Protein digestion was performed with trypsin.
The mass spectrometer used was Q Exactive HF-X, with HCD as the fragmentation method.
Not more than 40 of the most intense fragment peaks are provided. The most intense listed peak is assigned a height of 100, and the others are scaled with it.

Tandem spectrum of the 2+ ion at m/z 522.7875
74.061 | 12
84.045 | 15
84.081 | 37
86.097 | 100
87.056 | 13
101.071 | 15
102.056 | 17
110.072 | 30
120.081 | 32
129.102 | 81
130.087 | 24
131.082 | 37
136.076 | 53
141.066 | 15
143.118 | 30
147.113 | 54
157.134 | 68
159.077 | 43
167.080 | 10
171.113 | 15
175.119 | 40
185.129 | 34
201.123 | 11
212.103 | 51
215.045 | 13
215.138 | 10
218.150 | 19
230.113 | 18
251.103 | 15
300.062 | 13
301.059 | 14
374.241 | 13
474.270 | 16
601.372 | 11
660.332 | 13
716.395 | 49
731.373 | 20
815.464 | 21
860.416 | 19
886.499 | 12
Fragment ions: 147.11 (y1); 374.24 (y3); 601.37 (y5); 716.40 (y6); 815.46 (y7); 886.50 (y8); 159.08 (b2); 230.11 (b3); 129.10 (y1-H2O); 130.09 (y1-NH3); 141.07 (b2-H2O); 212.10 (b3-H2O); 131.08 (a2); 143.12 (int AV-CO); 171.11 (int AV); 84.05 (Q-NH3 immonium); 84.08 (K-NH3 immonium); 86.10 (L/I immonium); 87.06 (N immonium); 101.07 (Q immonium)
Peptide: ASAVDNIQVK (prob. 99%)
Mods: none; Intensity explained: 59%; Measured neutral mass: 1043.560 Da